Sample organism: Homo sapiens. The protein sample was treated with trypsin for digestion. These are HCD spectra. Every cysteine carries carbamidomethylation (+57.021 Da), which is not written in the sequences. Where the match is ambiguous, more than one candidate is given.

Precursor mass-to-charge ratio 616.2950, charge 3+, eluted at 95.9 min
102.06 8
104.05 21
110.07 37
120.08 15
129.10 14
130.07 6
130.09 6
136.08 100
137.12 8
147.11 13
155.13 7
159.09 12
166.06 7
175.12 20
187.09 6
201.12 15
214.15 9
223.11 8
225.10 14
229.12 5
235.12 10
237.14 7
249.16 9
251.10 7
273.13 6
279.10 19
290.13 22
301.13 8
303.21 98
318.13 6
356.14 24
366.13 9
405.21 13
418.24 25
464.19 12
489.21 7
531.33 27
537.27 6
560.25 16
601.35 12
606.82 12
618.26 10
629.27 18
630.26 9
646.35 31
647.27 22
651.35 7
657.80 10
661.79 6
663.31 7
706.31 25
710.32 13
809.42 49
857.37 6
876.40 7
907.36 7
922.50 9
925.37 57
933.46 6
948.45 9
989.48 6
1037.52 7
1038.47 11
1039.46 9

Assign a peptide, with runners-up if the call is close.
HSYTASYDIYDLN[+0.9840]KR
Conf.: high

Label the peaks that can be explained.
175.12 [y(1)] | 303.21 [y(2)] | 418.24 [y(3)] | 531.33 [y(4)] | 646.35 [y(5)] | 809.42 [y(6)] | 405.21 [y(6)(2+)] | 922.50 [y(7)] | 1037.52 [y(8)] | 225.10 [b(2)] | 489.21 [b(4)] | 560.25 [b(5)] | 925.37 [b(8)] | 629.27 [b(6)-H2O] | 907.36 [b(8)-H2O] | 706.31 [b(12)-H2O(2+)] | 201.12 [int. DI-CO] | 223.11 [int. SY-CO] | 229.12 [int. DI] | 251.10 [int. SY] | 279.10 [int. YD] | 366.13 [int. SYD] | 110.07 [imm H] | 136.08 [imm Y]

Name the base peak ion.
Peak at m/z 136.08, assigned imm Y: the immonium ion of tyrosine.